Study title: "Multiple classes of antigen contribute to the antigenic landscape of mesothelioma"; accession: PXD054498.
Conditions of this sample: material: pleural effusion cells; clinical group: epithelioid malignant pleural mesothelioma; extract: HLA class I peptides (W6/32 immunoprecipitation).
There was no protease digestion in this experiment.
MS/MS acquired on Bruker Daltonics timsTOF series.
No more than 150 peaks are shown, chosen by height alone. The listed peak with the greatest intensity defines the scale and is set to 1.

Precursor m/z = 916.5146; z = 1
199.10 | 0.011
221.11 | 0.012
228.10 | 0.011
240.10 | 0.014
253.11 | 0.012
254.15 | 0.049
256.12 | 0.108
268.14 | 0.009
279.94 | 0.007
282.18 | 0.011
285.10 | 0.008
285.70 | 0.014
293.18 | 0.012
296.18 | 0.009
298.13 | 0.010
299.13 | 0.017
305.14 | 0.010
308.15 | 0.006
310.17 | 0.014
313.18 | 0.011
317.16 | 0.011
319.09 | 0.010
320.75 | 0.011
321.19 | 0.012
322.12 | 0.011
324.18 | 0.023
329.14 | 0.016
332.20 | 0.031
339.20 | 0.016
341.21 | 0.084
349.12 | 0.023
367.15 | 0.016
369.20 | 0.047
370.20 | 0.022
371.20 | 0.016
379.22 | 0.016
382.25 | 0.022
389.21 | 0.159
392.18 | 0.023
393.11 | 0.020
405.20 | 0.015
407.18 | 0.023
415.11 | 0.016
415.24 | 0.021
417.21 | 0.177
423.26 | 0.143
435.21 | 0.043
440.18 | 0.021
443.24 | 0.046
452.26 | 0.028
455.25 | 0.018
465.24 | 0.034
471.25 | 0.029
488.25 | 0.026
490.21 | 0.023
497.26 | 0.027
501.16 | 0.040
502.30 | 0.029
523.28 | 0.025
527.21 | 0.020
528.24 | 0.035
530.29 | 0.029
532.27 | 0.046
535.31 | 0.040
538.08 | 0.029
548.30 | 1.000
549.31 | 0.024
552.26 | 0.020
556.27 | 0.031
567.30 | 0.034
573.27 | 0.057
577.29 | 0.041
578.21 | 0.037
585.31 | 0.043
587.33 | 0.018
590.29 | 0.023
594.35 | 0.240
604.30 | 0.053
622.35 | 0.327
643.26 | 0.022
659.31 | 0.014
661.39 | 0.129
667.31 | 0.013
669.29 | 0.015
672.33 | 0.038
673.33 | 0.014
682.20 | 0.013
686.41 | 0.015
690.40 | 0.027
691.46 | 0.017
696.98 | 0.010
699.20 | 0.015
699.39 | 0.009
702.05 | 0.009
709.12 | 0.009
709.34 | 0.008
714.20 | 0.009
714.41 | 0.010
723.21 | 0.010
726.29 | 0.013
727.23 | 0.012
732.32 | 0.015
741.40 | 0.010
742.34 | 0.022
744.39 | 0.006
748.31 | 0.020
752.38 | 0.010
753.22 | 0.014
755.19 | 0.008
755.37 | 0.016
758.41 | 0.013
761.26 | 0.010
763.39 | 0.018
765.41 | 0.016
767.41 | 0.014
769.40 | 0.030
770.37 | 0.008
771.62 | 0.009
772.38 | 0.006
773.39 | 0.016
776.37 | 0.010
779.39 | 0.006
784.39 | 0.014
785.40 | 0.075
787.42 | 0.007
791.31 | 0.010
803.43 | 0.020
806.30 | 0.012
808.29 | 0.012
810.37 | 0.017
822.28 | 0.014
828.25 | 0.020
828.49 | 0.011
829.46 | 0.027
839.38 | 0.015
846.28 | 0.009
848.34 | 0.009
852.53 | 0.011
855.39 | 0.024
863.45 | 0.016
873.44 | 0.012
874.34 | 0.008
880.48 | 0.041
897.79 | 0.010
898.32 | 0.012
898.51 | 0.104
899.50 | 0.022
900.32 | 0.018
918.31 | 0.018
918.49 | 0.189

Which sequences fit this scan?
1. SPALPGVYL: 0.99

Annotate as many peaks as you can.
548.30 = y5 | 661.39 = y6 | 829.46 = y8 | 256.12 = b3 | 369.20 = b4 | 523.28 = b6 | 622.35 = b7 | 785.40 = b8 | 767.41 = b8-H2O | 341.21 = a4 | 594.35 = a7 | 898.51 = parent-H2O | 254.15 = internal-PGV | 282.18 = internal-PAL | 339.20 = internal-ALPG | 417.21 = internal-PGVY | 535.31 = internal-PALPGV | 370.20 = b4 iso1 | 549.31 = y5 iso1 | 899.50 = parent-H2O iso1

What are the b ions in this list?
b3, b4, b6, b7 and b8.

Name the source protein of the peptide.
Solute carrier family 67 member A1 (SLC67A1, Q96BI1), residues 111 to 119.

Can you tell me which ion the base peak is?
m/z 548.30 is assigned as y5, that is, the last 5 residues (PGVYL), charge 1+.

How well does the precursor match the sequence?
Theoretical m/z = 916.5138, thus error = +0.8 ppm.